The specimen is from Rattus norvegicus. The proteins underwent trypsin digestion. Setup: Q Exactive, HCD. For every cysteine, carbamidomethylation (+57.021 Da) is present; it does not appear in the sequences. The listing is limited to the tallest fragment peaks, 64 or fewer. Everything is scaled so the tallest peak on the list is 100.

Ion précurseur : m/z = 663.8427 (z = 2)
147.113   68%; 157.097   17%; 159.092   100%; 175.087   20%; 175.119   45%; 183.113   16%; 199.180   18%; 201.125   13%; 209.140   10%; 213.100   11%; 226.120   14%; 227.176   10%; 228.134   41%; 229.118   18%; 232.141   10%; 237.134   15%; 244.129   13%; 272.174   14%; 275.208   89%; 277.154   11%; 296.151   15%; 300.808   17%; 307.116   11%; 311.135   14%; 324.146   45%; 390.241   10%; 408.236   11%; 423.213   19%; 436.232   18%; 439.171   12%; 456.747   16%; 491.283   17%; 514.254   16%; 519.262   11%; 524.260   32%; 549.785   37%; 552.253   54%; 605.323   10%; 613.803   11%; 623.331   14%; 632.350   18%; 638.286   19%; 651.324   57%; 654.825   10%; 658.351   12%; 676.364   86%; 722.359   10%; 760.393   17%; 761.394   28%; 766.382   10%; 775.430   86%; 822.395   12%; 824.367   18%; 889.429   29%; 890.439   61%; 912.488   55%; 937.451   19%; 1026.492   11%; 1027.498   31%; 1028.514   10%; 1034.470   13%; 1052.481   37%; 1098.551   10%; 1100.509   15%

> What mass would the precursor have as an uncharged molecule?
1325.671 Da, from (m/z − 1.00728) × 2.

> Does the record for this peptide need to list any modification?
No modifications to list.

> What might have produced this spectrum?
LDWHVANTDKK
Confidence: 0.99

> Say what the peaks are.
159.092 immonium W, 275.208 y2, 676.364 y6, 775.430 y7, 147.113 y1, 651.324 b5, 912.488 y8, 552.253 b4, 324.146 int(WH), 1052.481 b9, 549.785 y9++, 524.260 a4, 423.213 int(WHV), 937.451 b8, 229.118 b2, 491.283 y4, 456.747 y8++, 296.151 int(WH-CO), 237.134 int(HV), 623.331 a5, 244.129 int(DK), 201.125 a2, 1034.470 b9-H2O, 439.171 int(DWH), 658.351 y6-H2O, 722.359 b6, 605.323 y5, 209.140 int(HV-CO)

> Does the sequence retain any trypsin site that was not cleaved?
n = 1; after K10.

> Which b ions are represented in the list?
b2, b4, b5, b6, b8 and b9.